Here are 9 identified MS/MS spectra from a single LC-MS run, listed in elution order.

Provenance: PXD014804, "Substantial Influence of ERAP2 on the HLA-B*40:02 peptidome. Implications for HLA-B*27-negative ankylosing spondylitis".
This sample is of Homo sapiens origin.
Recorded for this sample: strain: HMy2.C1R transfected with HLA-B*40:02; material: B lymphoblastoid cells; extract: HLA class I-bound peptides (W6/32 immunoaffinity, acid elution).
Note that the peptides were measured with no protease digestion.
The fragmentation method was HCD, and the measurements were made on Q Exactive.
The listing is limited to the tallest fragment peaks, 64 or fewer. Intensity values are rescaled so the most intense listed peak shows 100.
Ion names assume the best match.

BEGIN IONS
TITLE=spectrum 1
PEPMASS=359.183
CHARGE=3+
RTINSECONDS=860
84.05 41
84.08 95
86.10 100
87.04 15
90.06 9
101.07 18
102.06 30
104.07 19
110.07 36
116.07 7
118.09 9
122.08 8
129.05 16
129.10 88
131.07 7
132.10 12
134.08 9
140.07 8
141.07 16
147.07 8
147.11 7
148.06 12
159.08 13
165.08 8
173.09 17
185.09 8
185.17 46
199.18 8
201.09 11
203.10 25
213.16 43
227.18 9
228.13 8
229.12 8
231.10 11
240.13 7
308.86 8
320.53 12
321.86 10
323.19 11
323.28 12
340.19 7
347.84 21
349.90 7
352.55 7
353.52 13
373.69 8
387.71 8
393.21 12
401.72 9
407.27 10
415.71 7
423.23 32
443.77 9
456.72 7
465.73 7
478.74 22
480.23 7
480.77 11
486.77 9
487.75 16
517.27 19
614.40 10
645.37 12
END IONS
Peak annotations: y1 +V 118.09; y4 +NER 517.27; y5 +K 645.37; y5++ 323.19; y6++ +E 387.71; y7++ +A 423.23; y8++ +E 487.75; b2 +TE 231.10; y8-H2O++ 478.74; a2 203.10; imm(E-H2O) 84.05; imm(K-NH3) 84.08; imm(E) 102.06
Interpretation: TEAEKNERV
Certainty: strong, 90%

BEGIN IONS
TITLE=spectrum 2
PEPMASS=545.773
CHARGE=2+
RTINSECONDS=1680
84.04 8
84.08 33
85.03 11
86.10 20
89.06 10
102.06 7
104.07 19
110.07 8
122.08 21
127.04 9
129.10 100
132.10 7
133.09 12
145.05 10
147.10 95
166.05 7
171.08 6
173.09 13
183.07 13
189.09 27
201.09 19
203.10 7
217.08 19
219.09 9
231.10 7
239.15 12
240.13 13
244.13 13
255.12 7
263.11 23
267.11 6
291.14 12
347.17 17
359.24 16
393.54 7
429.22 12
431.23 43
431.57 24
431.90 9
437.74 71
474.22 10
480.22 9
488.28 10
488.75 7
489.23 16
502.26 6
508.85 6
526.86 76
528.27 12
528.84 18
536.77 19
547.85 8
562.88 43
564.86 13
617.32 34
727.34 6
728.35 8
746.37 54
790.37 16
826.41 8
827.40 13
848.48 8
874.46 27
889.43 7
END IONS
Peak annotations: y1 +L 132.10; y3 +AR 359.24; y4 +E 488.28; y5 +E 617.32; y6 +E 746.37; y7 +K 874.46; y7++ 437.74; y8++ +E 502.26; b2 +SE 217.08; b4 +KE 474.22; b8++ 480.22; y6-H2O 728.35; y7-NH3++ 429.22; a2 189.09; precursor-H2O++ 536.77; imm(E-H2O) 84.04; imm(K-NH3) 84.08; imm(L/I) 86.10; imm(E) 102.06
Interpretation: SEKEEEARL
Certainty: very strong, 99%
Protein: Pescadillo homolog (PES1, O00541)

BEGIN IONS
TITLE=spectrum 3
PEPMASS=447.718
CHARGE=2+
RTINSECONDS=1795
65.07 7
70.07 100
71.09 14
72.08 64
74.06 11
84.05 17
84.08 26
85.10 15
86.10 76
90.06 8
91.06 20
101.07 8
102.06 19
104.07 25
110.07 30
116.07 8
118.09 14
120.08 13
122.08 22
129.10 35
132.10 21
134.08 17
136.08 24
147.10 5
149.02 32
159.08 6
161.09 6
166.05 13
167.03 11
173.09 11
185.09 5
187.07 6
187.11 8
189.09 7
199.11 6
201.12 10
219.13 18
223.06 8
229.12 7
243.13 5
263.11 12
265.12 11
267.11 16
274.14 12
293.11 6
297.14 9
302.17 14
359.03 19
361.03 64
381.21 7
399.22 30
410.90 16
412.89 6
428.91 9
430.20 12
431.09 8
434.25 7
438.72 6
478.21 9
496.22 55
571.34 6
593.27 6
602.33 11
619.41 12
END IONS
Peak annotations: y1 +V 118.09; y3 +PS 302.17; y4 +P 399.22; b2 +HE 267.11; b4 +TQ 496.22; b5 +P 593.27; b5++ 297.14; y2-H2O 187.11; y4-H2O 381.21; b4-H2O 478.21; precursor-H2O++ 438.72; imm(P) 70.07; imm(V) 72.08; imm(T) 74.06; imm(E-H2O) 84.05; imm(Q) 101.07; imm(E) 102.06; imm(H) 110.07
Interpretation: HETQPPSV
Certainty: strong, 95%
Protein: Importin-9 (IPO9, Q96P70)

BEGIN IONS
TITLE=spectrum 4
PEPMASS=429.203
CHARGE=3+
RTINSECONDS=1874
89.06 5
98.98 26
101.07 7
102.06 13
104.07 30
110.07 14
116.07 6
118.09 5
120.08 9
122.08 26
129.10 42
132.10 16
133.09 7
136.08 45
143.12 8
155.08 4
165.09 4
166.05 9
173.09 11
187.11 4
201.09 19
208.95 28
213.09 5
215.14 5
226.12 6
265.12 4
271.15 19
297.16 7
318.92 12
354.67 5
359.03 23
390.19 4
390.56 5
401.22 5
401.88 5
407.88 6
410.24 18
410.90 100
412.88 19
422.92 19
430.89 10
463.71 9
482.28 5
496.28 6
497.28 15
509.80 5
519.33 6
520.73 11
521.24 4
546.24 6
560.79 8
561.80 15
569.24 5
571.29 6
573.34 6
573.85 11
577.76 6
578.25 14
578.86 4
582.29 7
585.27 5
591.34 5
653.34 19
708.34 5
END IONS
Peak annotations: y1 +L 132.10; b5 571.29; b6 +H 708.34; b6++ 354.67; b7++ +A 390.19; b8++ +M[+15.9949] 463.71; b9++ +N 520.73; b10++ +N 577.76; b10-NH3++ 569.24; imm(E) 102.06; imm(H) 110.07
Interpretation: REDAVHAM[+15.9949]NNL
Certainty: strong, 90%
Protein: RNA-binding protein 47 (RBM47, A0AV96)

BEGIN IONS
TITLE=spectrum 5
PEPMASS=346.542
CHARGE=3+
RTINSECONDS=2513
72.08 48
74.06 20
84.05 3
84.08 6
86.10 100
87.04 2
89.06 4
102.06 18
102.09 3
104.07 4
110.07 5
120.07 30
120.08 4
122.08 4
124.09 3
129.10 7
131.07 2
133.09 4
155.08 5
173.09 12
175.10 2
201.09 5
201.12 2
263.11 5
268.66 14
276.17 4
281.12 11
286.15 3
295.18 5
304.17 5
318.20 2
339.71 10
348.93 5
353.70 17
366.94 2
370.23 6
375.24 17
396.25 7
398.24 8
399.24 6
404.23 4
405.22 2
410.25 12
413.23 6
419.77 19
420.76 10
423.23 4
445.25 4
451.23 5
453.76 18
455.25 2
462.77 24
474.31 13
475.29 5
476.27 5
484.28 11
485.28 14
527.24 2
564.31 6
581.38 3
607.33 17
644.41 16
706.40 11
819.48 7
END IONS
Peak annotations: y7++ 398.24; y8++ +E 462.77; b4 451.23; b5 +R 607.33; b5++ 304.17; b7 +IV 819.48; b7++ 410.25; b8++ +S 453.76; y2-H2O 201.12; b8-NH3++ 445.25; a4 423.23; internal EA-CO 173.09; internal EA 201.09; imm(V) 72.08; imm(E-H2O) 84.05; imm(L/I) 86.10; imm(E) 102.06; imm(H) 110.07
Interpretation: LEAHRIVSI
Certainty: very strong, 98%
Protein: Immediate early response gene 5 protein (IER5, Q5VY09)

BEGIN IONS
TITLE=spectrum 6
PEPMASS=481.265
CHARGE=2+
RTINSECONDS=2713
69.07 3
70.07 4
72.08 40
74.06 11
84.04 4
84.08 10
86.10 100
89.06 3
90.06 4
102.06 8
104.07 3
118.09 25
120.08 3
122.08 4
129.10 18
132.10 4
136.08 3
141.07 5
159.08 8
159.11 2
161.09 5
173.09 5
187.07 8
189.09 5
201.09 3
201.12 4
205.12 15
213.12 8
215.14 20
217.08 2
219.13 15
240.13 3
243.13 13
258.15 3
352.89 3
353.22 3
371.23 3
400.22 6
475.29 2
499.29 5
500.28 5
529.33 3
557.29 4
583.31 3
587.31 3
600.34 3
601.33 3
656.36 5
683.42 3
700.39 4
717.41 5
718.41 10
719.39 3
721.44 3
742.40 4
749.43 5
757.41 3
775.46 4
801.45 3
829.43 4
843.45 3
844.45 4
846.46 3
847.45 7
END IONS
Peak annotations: y1 +V 118.09; y2 +S 205.12; y7 775.46; b2 +GE 187.07; b5 +EKI 557.29; b6 +V 656.36; b7 +T 757.41; b8 +S 844.45; a2 159.08; internal TS-CO 161.09; internal TS 189.09; internal VT 201.12; internal EK-H2O 240.13; internal EK 258.15; internal EKI-H2O 353.22; internal EKI 371.23; imm(V) 72.08; imm(T) 74.06; imm(E-H2O) 84.04; imm(K-NH3) 84.08; imm(L/I) 86.10; imm(E) 102.06
Interpretation: GEEKIVTSV
Certainty: strong, 95%
Protein: Biorientation of chromosomes in cell division protein 1-like 1 (BOD1L1, Q8NFC6)

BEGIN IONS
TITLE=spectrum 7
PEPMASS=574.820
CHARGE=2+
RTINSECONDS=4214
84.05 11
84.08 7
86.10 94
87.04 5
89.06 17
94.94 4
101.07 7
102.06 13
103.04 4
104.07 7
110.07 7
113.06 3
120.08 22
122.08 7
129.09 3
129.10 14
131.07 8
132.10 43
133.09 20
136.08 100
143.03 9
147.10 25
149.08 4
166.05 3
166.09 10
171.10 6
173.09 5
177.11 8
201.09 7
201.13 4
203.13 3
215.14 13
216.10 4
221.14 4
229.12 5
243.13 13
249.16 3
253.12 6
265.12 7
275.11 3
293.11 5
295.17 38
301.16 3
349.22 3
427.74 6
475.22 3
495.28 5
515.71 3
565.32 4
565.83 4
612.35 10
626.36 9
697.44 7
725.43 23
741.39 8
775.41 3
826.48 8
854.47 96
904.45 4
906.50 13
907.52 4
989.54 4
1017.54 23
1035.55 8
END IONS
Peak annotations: y1 +L 132.10; y2 +Y 295.17; y8 906.50; y9 +E 1035.55; b2 +IE 243.13; b6 626.36; b7 +V 725.43; b8 +E 854.47; b8++ 427.74; b9 +Y 1017.54; a2 215.14; a7 697.44; a8 826.48; a9 989.54; internal VE-CO 201.13; internal VE 229.12; internal EY-CO 265.12; internal EY 293.11; imm(E-H2O) 84.05; imm(L/I) 86.10; imm(E) 102.06; imm(Y) 136.08
Interpretation: IEGRVAVEYL
Certainty: very strong, 99%
Protein: Mitotic checkpoint protein BUB3 (BUB3, O43684)

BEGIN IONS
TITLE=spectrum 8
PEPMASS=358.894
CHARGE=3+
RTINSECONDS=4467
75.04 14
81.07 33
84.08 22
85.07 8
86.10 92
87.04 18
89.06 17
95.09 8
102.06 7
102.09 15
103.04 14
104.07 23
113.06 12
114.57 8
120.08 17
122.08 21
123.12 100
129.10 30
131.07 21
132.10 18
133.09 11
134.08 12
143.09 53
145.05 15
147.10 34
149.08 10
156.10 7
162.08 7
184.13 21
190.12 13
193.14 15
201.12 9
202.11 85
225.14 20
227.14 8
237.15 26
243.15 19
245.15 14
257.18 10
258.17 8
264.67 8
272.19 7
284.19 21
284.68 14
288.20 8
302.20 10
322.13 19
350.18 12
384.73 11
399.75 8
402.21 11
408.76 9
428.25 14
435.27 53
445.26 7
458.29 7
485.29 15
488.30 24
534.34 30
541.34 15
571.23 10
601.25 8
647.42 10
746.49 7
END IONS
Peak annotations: y3 +LRF 435.27; y4 +V 534.34; y5 +L 647.42; y6 +V 746.49; b4 428.25; b5 +L 541.34; imm(K-NH3) 84.08; imm(L/I) 86.10; imm(E) 102.06; imm(F) 120.08
Interpretation: AEKVLVLRF
Certainty: strong, 95%
Protein: Thioredoxin-like protein 4B (TXNL4B, Q9NX01)

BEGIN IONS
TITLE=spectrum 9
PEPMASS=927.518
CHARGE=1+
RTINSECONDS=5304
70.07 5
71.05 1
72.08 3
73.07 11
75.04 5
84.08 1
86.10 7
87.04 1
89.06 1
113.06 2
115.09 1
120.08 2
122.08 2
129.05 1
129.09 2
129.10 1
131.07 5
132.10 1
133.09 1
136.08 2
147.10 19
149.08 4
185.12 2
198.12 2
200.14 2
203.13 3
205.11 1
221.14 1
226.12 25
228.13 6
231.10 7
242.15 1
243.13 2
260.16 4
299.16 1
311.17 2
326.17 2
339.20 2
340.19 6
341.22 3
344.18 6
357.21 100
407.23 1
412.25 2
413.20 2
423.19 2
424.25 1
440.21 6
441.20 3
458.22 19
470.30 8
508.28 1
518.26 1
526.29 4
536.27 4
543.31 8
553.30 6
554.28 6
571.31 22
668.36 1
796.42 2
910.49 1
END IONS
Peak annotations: y1 +L 132.10; y2 +Q 260.16; y3 +P 357.21; y4 +L 470.30; b2 +TE 231.10; b3 +L 344.18; b4 +N 458.22; b5 +L 571.31; b6 +P 668.36; b7 +Q 796.42; y2-H2O 242.15; y3-H2O 339.20; b4-H2O 440.21; b4-NH3 441.20; b5-H2O 553.30; b5-NH3 554.28; a5 543.31; precursor-NH3 910.49; internal PQ-CO 198.12; internal LN-CO 200.14; internal PQ 226.12; internal LN 228.13; internal EL 243.13; internal LNL 341.22; imm(P) 70.07; imm(L/I) 86.10
Interpretation: TELNLPQL
Certainty: very strong, 99%
Protein: Prefoldin subunit 5 (PFDN5, Q99471)